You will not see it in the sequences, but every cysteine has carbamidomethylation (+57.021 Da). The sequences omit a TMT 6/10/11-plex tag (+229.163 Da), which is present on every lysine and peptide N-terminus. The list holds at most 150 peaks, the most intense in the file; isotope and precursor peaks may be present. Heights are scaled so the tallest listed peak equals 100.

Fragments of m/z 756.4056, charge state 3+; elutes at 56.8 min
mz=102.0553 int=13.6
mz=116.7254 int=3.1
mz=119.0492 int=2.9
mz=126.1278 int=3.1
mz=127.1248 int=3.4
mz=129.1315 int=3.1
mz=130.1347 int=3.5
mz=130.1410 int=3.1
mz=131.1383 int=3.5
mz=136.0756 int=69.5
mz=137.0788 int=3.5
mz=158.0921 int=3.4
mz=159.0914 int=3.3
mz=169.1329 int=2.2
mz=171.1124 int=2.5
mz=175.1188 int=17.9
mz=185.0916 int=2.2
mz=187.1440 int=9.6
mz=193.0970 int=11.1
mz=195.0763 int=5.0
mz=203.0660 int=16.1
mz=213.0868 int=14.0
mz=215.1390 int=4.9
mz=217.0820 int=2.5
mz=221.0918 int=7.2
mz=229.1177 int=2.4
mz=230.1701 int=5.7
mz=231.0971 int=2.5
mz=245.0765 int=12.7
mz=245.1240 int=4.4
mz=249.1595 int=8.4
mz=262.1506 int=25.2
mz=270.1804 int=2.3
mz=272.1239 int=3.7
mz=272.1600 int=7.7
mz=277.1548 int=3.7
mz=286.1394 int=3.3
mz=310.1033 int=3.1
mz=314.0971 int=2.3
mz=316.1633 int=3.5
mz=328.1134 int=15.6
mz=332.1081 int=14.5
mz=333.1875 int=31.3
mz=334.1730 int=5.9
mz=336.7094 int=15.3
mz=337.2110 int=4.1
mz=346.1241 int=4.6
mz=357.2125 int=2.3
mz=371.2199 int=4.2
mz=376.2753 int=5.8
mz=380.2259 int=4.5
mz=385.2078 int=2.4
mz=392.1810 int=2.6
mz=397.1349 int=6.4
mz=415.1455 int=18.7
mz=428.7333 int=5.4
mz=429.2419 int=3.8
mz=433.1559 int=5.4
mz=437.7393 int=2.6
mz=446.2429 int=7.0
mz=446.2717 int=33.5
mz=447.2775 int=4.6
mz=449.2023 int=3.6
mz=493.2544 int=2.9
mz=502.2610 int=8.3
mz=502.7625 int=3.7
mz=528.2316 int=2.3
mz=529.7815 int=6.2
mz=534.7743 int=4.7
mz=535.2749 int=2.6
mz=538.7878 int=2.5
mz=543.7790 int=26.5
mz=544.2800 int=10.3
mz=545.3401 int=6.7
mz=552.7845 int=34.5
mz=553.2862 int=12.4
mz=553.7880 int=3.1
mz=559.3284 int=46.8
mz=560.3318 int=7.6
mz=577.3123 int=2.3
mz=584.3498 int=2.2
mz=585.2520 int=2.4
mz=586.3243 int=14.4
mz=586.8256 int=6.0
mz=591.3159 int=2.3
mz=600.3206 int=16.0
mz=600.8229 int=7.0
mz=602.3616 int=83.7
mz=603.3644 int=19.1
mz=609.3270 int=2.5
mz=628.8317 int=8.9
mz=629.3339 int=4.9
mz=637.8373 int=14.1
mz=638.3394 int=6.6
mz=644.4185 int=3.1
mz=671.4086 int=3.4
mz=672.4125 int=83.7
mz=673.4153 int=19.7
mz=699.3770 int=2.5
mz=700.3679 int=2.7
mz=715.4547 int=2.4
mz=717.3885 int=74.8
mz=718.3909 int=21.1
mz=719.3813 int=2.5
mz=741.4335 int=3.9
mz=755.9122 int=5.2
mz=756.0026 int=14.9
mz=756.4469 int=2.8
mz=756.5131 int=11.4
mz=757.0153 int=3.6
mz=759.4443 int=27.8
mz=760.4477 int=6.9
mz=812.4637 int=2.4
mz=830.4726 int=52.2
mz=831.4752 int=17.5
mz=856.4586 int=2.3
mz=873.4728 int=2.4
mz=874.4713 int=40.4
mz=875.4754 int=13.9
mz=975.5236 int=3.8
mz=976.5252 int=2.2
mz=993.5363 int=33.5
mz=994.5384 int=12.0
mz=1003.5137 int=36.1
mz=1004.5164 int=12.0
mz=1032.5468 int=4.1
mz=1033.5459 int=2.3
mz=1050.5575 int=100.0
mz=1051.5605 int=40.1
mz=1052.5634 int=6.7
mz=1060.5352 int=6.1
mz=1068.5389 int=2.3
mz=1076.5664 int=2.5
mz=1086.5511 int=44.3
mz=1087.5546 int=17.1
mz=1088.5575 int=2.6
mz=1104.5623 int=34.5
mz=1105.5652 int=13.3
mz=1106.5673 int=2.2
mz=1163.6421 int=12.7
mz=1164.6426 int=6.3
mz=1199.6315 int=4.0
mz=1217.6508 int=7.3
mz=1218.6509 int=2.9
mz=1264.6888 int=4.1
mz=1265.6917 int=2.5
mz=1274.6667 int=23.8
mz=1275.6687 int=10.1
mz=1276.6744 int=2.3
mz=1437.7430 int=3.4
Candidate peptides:
1. SELISDETLGYLDGVLASR (prob. 99%)
PTMs: only the fixed ones | Molecular formula: C96[13C]4H164N23[15N]O35 | Precursor mass error: +2.4 ppm | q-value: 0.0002 | Neutral mass: 2266.195 Da | Residues the ladder does not order: S1-E2
Peak assignments: 102.0553 E immonium, 126.1278 reporter, 127.1248 reporter, 129.1315 reporter, 130.1347 reporter, 130.1410 reporter, 131.1383 reporter, 136.0756 Y immonium, 137.0788 Y immonium isotope, 158.0921 y1-NH3, 171.1124 int. LG, 175.1188 y1, 187.1440 int. TL-CO, 193.0970 int. GY-CO, 203.0660 int. SD, 213.0868 int. ET-H2O, 215.1390 int. TL, 217.0820 int. DE-CO, 221.0918 int. GY, 229.1177 int. LD, 230.1701 cleaved tag, 231.0971 int. ET, 245.0765 int. DE, 245.1240 y2-NH3, 249.1595 int. YL-CO, 262.1506 y2, 270.1804 int. GVL, 272.1239 int. DGV, 272.1600 int. TLG, 277.1548 int. YL, 286.1394 int. LDG, 314.0971 int. SDE-H2O, 316.1633 y3-NH3, 328.1134 int. DET-H2O, 332.1081 int. SDE, 333.1875 y3, 334.1730 int. LGY, 346.1241 int. DET, 385.2078 int. LDGV, 392.1810 int. YLD, 429.2419 y4-NH3, 433.1559 int. SDET, 446.2429 b2, 446.2717 y4, 447.2775 y4 isotope, 449.2023 int. GYLD, 545.3401 y5, 559.3284 b3, 560.3318 b3 isotope, 584.3498 y6-H2O, 602.3616 y6, 603.3644 y6 isotope, 644.4185 a4, 672.4125 b4, 673.4153 b4 isotope, 699.3770 y7-H2O, 700.3679 y7-NH3, 717.3885 y7, 718.3909 y7 isotope, 741.4335 b5-H2O, 759.4443 b5, 760.4477 b5 isotope, 812.4637 y8-H2O, 830.4726 y8, 831.4752 y8 isotope, 856.4586 b6-H2O, 874.4713 b6, 875.4754 b6 isotope, 975.5236 y9-H2O, 976.5252 y9-H2O isotope, 993.5363 y9, 994.5384 y9 isotope, 1003.5137 b7, 1004.5164 b7 isotope, 1032.5468 y10-H2O, 1033.5459 y10-H2O isotope, 1050.5575 y10, 1051.5605 y10 isotope, 1052.5634 y10 2nd isotope, 1076.5664 a8, 1086.5511 b8-H2O, 1087.5546 b8-H2O isotope, 1088.5575 b8-H2O 2nd isotope, 1104.5623 b8, 1105.5652 b8 isotope, 1106.5673 b8 2nd isotope, 1163.6421 y11, 1164.6426 y11 isotope, 1199.6315 b9-H2O, 1217.6508 b9, 1218.6509 b9 isotope, 1264.6888 y12, 1265.6917 y12 isotope, 1274.6667 b10, 1275.6687 b10 isotope, 1276.6744 b10 2nd isotope

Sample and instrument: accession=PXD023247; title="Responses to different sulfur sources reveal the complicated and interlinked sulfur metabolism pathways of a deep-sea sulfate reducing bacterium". Species sampled: Oceanidesulfovibrio marinus. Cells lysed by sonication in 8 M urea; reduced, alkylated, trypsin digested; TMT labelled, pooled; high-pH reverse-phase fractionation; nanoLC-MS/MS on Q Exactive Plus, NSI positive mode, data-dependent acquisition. Conditions of this sample: run type: fraction series; strain: CS1; material: cells. Peptides were generated by digestion with trypsin. Fragmentation: HCD; instrument: Q Exactive Plus.